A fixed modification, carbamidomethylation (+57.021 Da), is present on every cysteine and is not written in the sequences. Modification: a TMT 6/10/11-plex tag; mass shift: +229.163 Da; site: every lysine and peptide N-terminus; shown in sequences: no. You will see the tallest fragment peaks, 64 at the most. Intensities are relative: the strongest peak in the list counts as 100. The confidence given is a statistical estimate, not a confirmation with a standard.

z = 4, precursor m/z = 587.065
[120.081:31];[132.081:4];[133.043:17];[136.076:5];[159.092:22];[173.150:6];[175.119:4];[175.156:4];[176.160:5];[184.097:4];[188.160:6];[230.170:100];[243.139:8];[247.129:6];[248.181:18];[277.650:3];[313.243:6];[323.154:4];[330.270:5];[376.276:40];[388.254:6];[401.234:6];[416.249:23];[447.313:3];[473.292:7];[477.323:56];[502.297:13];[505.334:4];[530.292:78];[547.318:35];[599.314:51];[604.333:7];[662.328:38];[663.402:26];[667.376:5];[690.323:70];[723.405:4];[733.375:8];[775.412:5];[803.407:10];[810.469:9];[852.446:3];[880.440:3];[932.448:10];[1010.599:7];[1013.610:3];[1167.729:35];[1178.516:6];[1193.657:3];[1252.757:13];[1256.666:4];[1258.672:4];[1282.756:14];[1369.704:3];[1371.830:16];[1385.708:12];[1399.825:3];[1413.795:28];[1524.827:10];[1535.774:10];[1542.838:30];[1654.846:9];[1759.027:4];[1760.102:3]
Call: WNCIEMDKFWTK
Match probability: 0.99
Mods: only the fixed ones | Theoretical neutral mass: 2344.2317 Da | Matched intensity: 72% | Bond coverage: 11 of 11 | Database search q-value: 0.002 | Observed mass: 2344.231 Da
Assigned peaks:
120.081  Imm-F
133.043  Imm-C(cam)
159.092  Imm-W
230.170  intact tag
376.276  y1
388.254  a1
416.249  b1
473.292  int. DK
477.323  y2
502.297  a2
505.334  int. KF
530.292  b2
604.333  int. MDK
662.328  a3
663.402  y3
690.323  b3
733.375  int. EMDK
775.412  a4
803.407  b4
810.469  y4
932.448  b5
1167.729  y5
1178.516  b7
1282.756  y6
1413.795  y7
1524.827  y8-H2O
1535.774  b8
1542.838  y8

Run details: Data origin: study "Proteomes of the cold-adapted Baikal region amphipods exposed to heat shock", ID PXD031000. Sample conditions: organism: Eulimnogammarus cyaneus; material: whole body; mixed conditions: heat shock (24.6 °C, 24 h), control 6 °C before and after exposition, pooled reference. Digested with trypsin. The experiment used Q Exactive as its mass spectrometer. Where isotope peaks gave a fragment's charge, it was converted to its singly charged m/z.